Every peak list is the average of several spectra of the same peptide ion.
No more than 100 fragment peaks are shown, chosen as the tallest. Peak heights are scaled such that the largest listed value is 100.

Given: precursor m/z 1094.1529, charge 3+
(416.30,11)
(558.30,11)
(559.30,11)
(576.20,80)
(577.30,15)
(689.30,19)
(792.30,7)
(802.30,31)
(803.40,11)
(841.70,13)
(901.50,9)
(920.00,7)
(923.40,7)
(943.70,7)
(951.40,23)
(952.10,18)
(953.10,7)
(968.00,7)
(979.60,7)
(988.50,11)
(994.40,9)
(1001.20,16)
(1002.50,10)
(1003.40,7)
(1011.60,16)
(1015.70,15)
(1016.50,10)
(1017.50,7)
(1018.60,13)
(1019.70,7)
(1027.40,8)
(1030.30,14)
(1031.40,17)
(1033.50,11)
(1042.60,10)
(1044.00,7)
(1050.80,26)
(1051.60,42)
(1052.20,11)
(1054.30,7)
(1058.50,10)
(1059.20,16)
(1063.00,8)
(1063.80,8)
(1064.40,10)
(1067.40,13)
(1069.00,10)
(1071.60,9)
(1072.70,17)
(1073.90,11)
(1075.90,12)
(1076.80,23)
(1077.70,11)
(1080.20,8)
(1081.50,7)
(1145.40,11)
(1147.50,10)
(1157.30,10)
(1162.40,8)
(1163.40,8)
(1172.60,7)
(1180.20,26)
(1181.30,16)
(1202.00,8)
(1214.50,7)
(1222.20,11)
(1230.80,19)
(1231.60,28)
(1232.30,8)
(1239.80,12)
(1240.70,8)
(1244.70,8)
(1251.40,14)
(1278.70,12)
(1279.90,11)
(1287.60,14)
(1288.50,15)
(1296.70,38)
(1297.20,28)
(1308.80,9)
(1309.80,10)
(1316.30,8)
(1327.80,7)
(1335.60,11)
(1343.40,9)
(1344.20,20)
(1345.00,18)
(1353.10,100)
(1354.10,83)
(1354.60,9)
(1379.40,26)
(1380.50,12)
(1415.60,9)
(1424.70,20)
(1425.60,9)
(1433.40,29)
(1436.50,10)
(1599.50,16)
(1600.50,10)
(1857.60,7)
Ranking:
- NYDGDVQSDSVAQGYGSLGM[Oxidation]MTSVLIC[Carbamidomethyl]PDGK - toss-up, 60%
- NYDGDVQSDSVAQGYGSLGMM[Oxidation]TSVLIC[Carbamidomethyl]PDGK - toss-up, 40%
Protein match: Isocitrate dehydrogenase [NADP] cytoplasmic (Idh1, P41562); Species: Rattus norvegicus
Marked peaks (first sequence):
416.30	y4
576.20	y5
577.30	y5 13C
689.30	y6
792.30	b7
802.30	y7
803.40	y7 13C
841.70	y16 2+
901.50	y8
920.00	b18-H2O 2+
923.40	y17 2+
951.40	y18 2+
988.50	y9
994.40	b9
1015.70	y19 2+
1050.80	y20 2+
1081.50	b10
1162.40	b11-H2O
1180.20	b11
1181.30	b11 13C
1202.00	y23 2+
1239.80	b24 2+
1251.40	b12
1287.60	b25-H2O 2+
1296.70	b25 2+
1344.20	b26-H2O 2+
1353.10	b26 2+
1379.40	b13
1380.50	b13 13C
1424.70	y13
1425.60	y13 13C
1433.40	b27 2+
1436.50	b14
1599.50	b15
1600.50	b15 13C

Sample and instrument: Taxonomy: Rattus norvegicus. Ion dissociation was performed by CID. Expect fragment mass errors of up to 0.5 m/z.